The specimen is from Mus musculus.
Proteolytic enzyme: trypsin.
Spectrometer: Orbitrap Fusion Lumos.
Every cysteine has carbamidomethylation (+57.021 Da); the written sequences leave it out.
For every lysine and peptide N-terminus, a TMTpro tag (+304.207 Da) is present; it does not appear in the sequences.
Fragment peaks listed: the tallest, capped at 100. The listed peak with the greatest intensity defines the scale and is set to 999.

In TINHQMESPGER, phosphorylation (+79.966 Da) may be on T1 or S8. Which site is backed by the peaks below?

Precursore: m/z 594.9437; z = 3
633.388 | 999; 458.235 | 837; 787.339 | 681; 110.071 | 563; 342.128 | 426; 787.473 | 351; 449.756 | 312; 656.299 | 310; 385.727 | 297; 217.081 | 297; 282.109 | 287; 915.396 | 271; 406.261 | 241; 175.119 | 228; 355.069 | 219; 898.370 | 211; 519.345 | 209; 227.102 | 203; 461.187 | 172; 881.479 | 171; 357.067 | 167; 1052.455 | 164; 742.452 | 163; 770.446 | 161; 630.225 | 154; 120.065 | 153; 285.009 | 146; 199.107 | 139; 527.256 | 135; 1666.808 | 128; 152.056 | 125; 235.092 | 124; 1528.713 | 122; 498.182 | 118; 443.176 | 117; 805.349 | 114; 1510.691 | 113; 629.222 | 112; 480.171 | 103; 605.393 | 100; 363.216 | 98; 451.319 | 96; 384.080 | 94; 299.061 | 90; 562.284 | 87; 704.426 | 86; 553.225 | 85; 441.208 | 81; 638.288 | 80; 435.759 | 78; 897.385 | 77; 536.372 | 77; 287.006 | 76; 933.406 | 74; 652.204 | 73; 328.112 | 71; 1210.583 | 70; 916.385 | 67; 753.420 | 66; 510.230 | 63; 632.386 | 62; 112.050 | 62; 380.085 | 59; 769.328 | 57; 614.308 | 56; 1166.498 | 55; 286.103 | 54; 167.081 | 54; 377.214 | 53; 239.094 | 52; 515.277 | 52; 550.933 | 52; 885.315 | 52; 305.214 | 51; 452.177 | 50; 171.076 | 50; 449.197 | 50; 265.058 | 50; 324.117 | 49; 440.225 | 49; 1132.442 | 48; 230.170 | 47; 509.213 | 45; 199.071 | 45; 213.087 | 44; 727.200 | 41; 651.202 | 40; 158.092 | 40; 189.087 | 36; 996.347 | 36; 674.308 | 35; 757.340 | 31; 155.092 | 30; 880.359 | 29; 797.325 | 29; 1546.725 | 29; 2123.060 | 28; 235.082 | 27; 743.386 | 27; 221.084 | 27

Fits S8, not T1: b4++ at 385.727, b5++ at 449.756 and b3 at 633.388. Modified at S8: TINHQMES(ph)PGER.

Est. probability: 0.99
Identified fragments: 175.119 [y1], 458.235 [y4], 885.315 [y7], 406.261 [b1], 519.345 [b2], 633.388 [b3], 770.446 [b4], 385.727 [b4++], 449.756 [b5++], 515.277 [b6++], 158.092 [y1-NH3], 440.225 [y4-H2O], 441.208 [y4-NH3], 527.256 [y5-H3PO4], 656.299 [y6-H3PO4], 787.339 [y7-H3PO4], 915.396 [y8-H3PO4], 996.347 [y8-NH3], 498.182 [y8-H2O++], 1052.455 [y9-H3PO4], 1166.498 [y10-H3PO4], 753.420 [b4-NH3], 377.214 [b4-NH3++], 881.479 [b5-NH3], 614.308 [b8-H3PO4++], 605.393 [a3], 742.452 [a4], 562.284 [precursor-H3PO4+++], 265.058 [internal-S(ph)P], 110.071 [immonium H], 305.214 [cleaved tag]